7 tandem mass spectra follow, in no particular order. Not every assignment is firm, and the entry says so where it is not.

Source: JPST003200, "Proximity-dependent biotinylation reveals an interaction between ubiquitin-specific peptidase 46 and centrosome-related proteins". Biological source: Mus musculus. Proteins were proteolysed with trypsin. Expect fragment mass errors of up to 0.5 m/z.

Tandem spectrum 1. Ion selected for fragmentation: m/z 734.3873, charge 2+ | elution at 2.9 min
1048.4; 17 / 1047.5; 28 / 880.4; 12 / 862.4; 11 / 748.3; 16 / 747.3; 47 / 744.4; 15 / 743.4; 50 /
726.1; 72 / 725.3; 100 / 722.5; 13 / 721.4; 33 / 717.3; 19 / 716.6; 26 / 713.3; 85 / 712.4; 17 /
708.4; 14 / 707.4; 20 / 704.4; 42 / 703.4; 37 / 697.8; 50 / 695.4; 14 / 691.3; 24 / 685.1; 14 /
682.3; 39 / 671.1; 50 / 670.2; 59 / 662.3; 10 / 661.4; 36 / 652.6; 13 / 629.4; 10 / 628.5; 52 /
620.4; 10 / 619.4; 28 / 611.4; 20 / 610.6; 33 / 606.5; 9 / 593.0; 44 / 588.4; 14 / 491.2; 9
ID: VIAHGKDHPTAATK + a sodium ion in place of a proton (+21.982 Da) (site open) (confidence 0.90)
Ion assignments: 491.2 is y5, 862.4 is y8, 1047.5 is y10, 593.0 is y11²⁺, 628.5 is y12²⁺, 685.1 is y13²⁺, 606.5 is b6, 743.4 is b7, 880.4 is b8, 661.4 is b13²⁺, 707.4 is y7-H2O, 588.4 is y6 or b6-H2O, 744.4 is b7 isotope, 1048.4 is y10 isotope

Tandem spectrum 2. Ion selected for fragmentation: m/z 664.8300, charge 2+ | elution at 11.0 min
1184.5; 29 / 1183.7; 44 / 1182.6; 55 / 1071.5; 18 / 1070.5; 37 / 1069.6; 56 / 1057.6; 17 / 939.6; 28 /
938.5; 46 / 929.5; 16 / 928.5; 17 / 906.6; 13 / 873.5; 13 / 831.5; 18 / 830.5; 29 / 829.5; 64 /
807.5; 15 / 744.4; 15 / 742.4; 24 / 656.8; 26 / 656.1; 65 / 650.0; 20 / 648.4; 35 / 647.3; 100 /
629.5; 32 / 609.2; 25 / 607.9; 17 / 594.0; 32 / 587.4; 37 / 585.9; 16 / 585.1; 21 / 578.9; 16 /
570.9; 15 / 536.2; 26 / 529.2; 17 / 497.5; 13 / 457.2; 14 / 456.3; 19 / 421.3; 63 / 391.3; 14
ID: AAEEVGYPVMIK and a sodium ion in place of a proton (+21.982 Da), position not fixed by the fragments (confidence 0.90)
Ion assignments: 391.3 is y3, 587.4 is y5, 807.5 is y7, 906.6 is y8, 1057.6 is y9, 594.0 is y10²⁺, 629.5 is y11²⁺, 742.4 is b7, 938.5 is b9, 1069.6 is b10, 1182.6 is b11, 656.1 is precursor-H2O²⁺, 939.6 is b9 isotope, 1070.5 is b10 isotope, 1183.7 is b11 isotope

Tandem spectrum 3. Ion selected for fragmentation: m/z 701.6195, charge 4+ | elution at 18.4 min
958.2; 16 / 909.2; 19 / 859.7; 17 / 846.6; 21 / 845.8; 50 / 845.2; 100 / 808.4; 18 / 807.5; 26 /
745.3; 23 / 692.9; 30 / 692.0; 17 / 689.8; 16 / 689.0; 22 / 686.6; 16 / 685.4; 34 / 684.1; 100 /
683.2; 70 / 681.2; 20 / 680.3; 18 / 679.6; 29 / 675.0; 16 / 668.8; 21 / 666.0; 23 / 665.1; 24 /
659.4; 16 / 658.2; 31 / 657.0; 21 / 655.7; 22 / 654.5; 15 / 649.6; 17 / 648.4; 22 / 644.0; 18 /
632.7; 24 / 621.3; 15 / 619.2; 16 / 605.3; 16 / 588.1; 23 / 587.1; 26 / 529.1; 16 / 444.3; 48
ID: MHLYLGAAKVEVGTEVTDYRFFVR as its M+2 isotope (confidence 0.80)
Ion assignments: 444.3 is y6²⁺, 745.3 is y12²⁺, 859.7 is y14²⁺, 909.2 is y15²⁺, 845.2 is y22³⁺, 658.2 is b5, 685.4 is b13²⁺, 958.2 is b18²⁺, 659.4 is b5 isotope

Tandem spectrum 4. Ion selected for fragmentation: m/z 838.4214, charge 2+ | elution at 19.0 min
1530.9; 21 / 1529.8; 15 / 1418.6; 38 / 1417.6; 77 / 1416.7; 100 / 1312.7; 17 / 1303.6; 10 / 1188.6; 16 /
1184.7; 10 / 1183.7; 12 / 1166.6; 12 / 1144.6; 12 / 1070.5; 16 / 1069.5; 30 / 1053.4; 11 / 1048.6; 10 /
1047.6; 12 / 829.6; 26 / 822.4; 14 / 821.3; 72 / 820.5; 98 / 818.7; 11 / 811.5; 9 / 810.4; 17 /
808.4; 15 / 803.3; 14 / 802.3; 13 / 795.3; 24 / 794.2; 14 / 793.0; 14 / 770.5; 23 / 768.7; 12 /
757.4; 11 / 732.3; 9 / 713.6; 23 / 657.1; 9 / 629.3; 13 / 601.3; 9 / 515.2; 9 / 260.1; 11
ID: SYLENPAFMLLDLK, carrying a sodium ion in place of a proton (+21.982 Da) at an undetermined site (confidence 0.90)
Ion assignments: 260.1 is y2, 732.3 is y6, 1047.6 is y9, 1312.7 is y11, 657.1 is y11²⁺, 713.6 is y12²⁺, 515.2 is b4, 629.3 is b5, 1188.6 is b10, 1416.7 is b12, 1529.8 is b13, 1144.6 is y10-NH3, 601.3 is a5 or y5, 829.6 is precursor-H2O²⁺, 1048.6 is y9 isotope, 1417.6 is b12 isotope

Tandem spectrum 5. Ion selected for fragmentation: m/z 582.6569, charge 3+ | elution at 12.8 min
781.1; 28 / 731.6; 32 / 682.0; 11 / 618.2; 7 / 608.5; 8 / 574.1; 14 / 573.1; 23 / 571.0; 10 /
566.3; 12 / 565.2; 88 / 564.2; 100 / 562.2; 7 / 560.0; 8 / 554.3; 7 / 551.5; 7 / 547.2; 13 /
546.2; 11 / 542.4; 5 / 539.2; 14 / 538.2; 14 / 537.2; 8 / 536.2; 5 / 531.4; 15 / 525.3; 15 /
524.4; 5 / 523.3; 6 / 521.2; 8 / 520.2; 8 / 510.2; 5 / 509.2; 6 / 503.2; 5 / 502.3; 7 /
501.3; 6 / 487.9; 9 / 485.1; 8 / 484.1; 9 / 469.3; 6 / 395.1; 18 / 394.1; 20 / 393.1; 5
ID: GQVVQFKLSDIGEGIR (confidence 0.60)
Ion assignments: 531.4 is y5, 682.0 is y12²⁺, 731.6 is y13²⁺, 781.1 is y14²⁺, 521.2 is y14³⁺, 608.5 is b11²⁺

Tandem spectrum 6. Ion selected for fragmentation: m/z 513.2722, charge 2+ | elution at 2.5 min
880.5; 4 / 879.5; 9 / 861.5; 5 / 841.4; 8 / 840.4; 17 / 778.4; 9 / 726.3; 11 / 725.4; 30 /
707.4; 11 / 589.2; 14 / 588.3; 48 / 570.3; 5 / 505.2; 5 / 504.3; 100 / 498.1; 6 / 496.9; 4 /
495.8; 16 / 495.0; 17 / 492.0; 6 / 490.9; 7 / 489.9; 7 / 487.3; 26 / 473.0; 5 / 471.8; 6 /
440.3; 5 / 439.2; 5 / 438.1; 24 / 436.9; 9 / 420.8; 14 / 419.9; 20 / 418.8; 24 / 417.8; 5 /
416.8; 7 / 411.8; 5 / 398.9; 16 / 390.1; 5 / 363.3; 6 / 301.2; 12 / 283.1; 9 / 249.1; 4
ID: GKDHPTAATK (confidence 0.99)
Molecular formula: C43H72N14O15 | Backbone bonds with an ion: 7 of 9
Ion assignments: 390.1 is y4, 588.3 is y6, 725.4 is y7, 363.3 is y7²⁺, 840.4 is y8, 301.2 is b3, 438.1 is b4, 707.4 is b7, 778.4 is b8, 879.5 is b9, 570.3 is y6-H2O, 283.1 is b3-H2O, 861.5 is b9-H2O, 504.3 is precursor-H2O²⁺, 439.2 is b4 isotope, 589.2 is y6 isotope, 726.3 is y7 isotope, 841.4 is y8 isotope, 880.5 is b9 isotope

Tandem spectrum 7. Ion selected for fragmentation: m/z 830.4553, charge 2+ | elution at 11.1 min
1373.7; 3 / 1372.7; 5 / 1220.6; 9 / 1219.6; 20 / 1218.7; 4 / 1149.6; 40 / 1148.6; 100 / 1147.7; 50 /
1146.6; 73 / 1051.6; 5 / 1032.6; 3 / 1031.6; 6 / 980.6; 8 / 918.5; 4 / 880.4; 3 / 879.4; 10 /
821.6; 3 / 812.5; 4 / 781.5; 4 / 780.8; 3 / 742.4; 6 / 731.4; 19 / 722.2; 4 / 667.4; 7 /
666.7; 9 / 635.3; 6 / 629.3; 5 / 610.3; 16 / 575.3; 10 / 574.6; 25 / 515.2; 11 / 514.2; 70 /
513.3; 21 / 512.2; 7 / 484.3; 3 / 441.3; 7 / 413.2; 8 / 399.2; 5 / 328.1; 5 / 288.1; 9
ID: VVEIAPATHLDPQ(deam)LR (confidence 0.95)
Molecular formula: C74H122N20O23 | Backbone bonds with an ion: 12 of 14
Ion assignments: 288.1 is y2, 514.2 is y4, 629.3 is y5, 742.4 is y6, 879.4 is y7, 980.6 is y8, 1051.6 is y9, 1148.6 is y10, 574.6 is y10²⁺, 1219.6 is y11, 610.3 is y11²⁺, 666.7 is y12²⁺, 731.4 is y13²⁺, 780.8 is y14²⁺, 328.1 is b3, 441.3 is b4, 512.2 is b5, 781.5 is b8, 918.5 is b9, 1031.6 is b10, 1146.6 is b11, 1372.7 is b13, 399.2 is y3-H2O, 413.2 is a4, 484.3 is a5, 821.6 is precursor-H2O²⁺, 515.2 is y4 isotope, 880.4 is y7 isotope, 1032.6 is b10 isotope, 1147.7 is b11 isotope, 1149.6 is y10 isotope, 1220.6 is y11 isotope, 1373.7 is b13 isotope